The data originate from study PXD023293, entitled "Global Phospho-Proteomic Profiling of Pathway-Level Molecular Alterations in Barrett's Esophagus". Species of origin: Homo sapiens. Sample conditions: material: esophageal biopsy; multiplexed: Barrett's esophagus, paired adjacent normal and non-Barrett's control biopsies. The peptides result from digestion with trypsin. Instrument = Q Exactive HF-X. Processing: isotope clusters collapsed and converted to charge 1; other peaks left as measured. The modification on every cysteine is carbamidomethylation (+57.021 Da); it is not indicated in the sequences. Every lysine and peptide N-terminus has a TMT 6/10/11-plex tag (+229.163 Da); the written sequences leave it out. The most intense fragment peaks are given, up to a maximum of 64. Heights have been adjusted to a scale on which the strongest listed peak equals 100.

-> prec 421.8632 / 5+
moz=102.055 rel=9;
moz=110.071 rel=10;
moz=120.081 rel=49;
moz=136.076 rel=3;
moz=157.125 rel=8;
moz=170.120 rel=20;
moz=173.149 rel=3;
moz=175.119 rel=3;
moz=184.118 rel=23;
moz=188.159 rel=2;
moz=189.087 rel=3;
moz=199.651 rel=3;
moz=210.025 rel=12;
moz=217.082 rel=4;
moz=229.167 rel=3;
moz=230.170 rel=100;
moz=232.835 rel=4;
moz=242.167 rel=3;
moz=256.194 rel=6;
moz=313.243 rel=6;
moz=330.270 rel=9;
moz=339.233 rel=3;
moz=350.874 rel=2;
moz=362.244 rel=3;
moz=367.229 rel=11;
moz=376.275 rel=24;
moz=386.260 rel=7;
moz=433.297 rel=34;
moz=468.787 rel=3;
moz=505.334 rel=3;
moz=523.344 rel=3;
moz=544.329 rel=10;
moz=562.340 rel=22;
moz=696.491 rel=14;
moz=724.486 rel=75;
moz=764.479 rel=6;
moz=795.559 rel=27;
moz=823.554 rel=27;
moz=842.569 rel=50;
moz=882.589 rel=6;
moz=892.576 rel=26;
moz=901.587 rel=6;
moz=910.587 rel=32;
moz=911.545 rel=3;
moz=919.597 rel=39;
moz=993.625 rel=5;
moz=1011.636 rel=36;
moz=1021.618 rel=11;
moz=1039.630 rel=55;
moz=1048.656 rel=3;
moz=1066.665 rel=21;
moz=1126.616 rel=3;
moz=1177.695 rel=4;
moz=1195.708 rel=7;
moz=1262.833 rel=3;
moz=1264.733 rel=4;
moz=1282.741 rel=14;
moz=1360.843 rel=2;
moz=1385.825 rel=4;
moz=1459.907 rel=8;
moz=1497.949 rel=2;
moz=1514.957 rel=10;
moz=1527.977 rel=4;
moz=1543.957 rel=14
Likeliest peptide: HKVSEFKEGK
Estimated confidence: 99%
Monoisotopic mass: 2104.2816 Da
Intensity explained: 78%
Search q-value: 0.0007
From protein: Splicing factor 3A subunit 1 (SF3A1, Q15459)
Residues: 96-105
Observed mass: 2104.280 Da
Stretches of unproven order: none
Marked peaks:
376.275	y1
433.297	y2
562.340	y3
919.597	y4
1066.665	y5
1195.708	y6
1282.741	y7
367.229	b1
184.118	b1 2+
724.486	b2
242.167	b2 3+
823.554	b3
910.587	b4
1039.630	b5
1543.957	b7
544.329	y3-H2O
901.587	y4-H2O
1048.656	y5-H2O
1177.695	y6-H2O
1264.733	y7-H2O
892.576	b4-H2O
1021.618	b5-H2O
339.233	a1
696.491	a2
795.559	a3
882.589	a4
1011.636	a5
189.087	int SE-CO
217.082	int SE
505.334	int FK
102.055	imm. E
110.071	imm. H
120.081	imm. F
230.170	whole tag